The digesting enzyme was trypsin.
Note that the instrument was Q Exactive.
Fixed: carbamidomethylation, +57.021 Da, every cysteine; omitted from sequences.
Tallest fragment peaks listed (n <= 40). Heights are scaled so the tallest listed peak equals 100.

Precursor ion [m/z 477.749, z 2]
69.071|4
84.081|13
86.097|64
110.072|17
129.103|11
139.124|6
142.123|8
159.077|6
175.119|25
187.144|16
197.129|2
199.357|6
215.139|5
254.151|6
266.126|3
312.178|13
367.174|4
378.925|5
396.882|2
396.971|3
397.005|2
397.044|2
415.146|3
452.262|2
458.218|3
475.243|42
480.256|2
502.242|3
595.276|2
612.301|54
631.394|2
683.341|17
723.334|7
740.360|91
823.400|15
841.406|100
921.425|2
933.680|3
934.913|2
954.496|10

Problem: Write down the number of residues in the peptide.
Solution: Residues: 8.

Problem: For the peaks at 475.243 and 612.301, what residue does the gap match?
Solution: The distance between the peaks is 137.058, which fits the residue mass of histidine (H), 137.059.

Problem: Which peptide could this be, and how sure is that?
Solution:
1. ITGAHYHR	very strong, 99%

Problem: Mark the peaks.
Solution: 86.097 (imm(L/I)); 110.072 (imm(H)); 159.077 (int(TG)); 175.119 (y1); 187.144 (a2); 197.129 (b2-H2O); 215.139 (b2); 254.151 (b3-H2O); 266.126 (int(GAH)); 312.178 (y2); 367.174 (int(TGAH)); 452.262 (a5); 458.218 (y3-NH3); 475.243 (y3); 480.256 (b5); 595.276 (y4-NH3); 612.301 (y4); 683.341 (y5); 723.334 (y6-NH3); 740.360 (y6); 823.400 (y7-H2O); 841.406 (y7); 954.496 (prec)

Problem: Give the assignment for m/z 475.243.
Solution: The peak at m/z 475.243 belongs to y3, i.e. the last 3 residues (YHR), charge 1+.

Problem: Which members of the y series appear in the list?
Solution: y1, y2, y3, y4, y5, y6 and y7.

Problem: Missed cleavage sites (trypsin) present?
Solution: None.

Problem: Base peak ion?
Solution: At m/z 841.406: y7, corresponding to the last 7 residues (TGAHYHR), charge 1+.